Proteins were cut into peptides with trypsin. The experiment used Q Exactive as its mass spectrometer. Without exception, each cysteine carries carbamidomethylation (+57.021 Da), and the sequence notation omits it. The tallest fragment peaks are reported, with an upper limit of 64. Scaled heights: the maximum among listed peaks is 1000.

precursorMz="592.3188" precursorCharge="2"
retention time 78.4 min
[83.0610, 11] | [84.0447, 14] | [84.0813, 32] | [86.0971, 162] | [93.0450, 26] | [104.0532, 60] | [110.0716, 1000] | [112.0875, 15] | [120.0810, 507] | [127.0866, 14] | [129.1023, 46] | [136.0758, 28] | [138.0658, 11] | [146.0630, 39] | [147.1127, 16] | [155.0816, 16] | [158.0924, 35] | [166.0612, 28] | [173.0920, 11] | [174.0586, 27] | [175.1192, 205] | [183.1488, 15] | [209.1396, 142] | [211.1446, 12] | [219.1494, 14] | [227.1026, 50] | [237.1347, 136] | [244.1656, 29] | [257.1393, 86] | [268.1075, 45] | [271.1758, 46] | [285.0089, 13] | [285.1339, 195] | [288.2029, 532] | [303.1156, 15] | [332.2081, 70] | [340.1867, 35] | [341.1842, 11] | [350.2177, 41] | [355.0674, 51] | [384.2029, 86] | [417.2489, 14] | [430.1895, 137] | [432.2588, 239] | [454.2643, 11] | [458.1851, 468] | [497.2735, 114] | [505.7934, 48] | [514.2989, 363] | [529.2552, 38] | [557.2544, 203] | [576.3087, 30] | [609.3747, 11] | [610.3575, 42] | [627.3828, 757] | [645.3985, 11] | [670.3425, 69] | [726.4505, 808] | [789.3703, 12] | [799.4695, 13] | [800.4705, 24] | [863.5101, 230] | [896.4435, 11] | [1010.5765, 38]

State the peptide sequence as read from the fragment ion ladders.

Precursor m/z = 592.3188, charge = 2+, neutral mass = 1182.623 Da.

y series (read from the C-terminus; start 19.018, water plus a proton):
y1 175.1192: +156.1014 = R
y2 288.2029: +113.0837 = L/I
y3 417.2489: +129.0460 = E
y4 514.2989: +97.0500 = P
y5 627.3828: +113.0839 = L/I
y6 726.4505: +99.0677 = V
y7 863.5101: +137.0596 = H
y8 1010.5765: +147.0664 = F
The whole peptide (MH+) lies 173.05 above the last y ion, matching M with the terminal +42.01

b series, reading in from the N-terminus, initial value a proton (1.007):
b1 174.0586: +173.0513 = M with the terminal +42.01
b3 458.1851: +284.1265 = possibly F + H
b4 557.2544: +99.0693 = V
b5 670.3425: +113.0881 = L/I

Assigned peptide (+42.01)-MFHVLPEIR, theoretical mass 1182.622 Da. Note that the steps do not separate L from I.

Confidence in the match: firm
Labelled peaks:
y1 175.1192
y2 288.2029
y3 417.2489
y4 514.2989
y5 627.3828
y6 726.4505
y7 863.5101
y7^2+ 432.2588
y8 1010.5765
y8^2+ 505.7934
b1 174.0586
b3 458.1851
b4 557.2544
b5 670.3425
b6^2+ 384.2029
y1-NH3 158.0924
y2-NH3 271.1758
y4-NH3 497.2735
y5-H2O 609.3747
y5-NH3 610.3575
b2-H2O 303.1156
a1 146.0630
a3 430.1895
internal LP-CO 183.1488
internal HV-CO 209.1396
internal LP 211.1446
internal PE 227.1026
internal HV 237.1347
internal FH-CO 257.1393
internal FH 285.1339
internal LPE 340.1867
internal HVL 350.2177
imm E-H2O 84.0447
imm L/I 86.0971
imm M 104.0532
imm H 110.0716
imm R-NH3 112.0875
imm F 120.0810